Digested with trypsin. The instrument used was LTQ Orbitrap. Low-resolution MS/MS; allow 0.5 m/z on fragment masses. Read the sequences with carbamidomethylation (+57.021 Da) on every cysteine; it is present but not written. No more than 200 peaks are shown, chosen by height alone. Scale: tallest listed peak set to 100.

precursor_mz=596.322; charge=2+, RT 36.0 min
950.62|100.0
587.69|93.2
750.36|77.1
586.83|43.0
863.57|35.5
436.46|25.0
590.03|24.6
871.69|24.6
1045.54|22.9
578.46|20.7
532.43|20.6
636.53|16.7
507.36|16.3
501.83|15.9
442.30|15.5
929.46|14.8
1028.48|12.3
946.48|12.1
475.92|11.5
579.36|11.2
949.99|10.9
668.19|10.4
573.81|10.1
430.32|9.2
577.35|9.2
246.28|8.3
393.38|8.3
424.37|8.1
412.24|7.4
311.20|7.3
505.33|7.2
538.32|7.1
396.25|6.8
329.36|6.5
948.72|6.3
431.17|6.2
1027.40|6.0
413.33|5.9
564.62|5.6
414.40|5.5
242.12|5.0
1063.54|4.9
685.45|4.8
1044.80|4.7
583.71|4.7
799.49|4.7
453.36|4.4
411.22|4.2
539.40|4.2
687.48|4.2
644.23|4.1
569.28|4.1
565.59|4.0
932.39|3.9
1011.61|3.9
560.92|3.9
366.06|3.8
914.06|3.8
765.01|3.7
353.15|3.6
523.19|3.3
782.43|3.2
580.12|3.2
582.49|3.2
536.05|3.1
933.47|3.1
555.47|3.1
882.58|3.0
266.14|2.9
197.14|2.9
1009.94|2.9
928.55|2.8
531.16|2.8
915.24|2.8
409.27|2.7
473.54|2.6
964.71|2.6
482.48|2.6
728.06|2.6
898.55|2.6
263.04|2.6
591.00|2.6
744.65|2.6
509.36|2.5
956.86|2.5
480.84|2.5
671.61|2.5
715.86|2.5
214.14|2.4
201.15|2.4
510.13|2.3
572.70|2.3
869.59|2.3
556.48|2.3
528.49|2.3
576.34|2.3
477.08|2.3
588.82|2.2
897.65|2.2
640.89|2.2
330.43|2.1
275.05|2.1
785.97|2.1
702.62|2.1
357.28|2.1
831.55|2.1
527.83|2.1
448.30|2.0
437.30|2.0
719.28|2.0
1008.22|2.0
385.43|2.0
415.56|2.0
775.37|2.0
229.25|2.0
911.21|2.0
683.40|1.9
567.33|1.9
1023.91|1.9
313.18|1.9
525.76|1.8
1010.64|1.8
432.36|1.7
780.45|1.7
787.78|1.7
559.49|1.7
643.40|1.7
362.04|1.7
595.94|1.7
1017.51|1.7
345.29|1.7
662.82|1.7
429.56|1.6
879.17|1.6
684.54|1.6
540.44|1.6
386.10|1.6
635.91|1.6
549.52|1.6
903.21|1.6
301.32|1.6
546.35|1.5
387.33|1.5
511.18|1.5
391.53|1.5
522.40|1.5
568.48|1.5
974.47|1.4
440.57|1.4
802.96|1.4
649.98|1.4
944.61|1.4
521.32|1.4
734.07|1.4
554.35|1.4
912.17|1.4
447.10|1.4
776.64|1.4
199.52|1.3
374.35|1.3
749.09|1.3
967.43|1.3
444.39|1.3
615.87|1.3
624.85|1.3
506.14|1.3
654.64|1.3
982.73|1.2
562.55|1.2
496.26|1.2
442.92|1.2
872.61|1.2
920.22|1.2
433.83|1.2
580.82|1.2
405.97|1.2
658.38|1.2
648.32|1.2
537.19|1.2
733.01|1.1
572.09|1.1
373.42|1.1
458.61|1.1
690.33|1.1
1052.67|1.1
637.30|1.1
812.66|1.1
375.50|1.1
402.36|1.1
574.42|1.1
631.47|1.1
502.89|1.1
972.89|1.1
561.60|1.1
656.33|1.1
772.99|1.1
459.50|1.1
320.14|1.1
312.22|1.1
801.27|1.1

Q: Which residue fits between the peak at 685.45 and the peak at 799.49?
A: Observed difference: 114.04. Matching residue: asparagine (N). Residue mass: 114.04.

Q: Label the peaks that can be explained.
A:
y(8) 950.62
precursor-H2O^2 587.69
y(6) 750.36
y(7) 863.57
b(10) 1045.54
y(9)^2 532.43
y(5) 636.53
y(4) 507.36
b(5) 442.30
b(9)-NH3 929.46
b(10)-NH3 1028.48
b(9) 946.48
y(8)^2 475.92
y(2) 246.28
y(3) 393.38
b(5)-H2O 424.37
b(4)-H2O 311.20
b(6)-H2O 538.32
b(3) 242.12
y(9) 1063.54
b(7) 685.45
b(8) 799.49
b(8)-NH3 782.43
b(9)-H2O 928.55

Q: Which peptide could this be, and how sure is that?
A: AGISLNENFVK (0.99)

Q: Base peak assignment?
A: m/z 950.62 is due to y(8), that is, the last 8 residues (SLNENFVK), charge 1+.

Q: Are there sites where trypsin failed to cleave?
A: Zero missed sites.

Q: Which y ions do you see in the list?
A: y2, y3, y4, y5, y6, y7, y8 and y9.

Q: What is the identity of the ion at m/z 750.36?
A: The ion observed at m/z 750.36 is y(6). It represents the last 6 residues (NENFVK), charge 1+.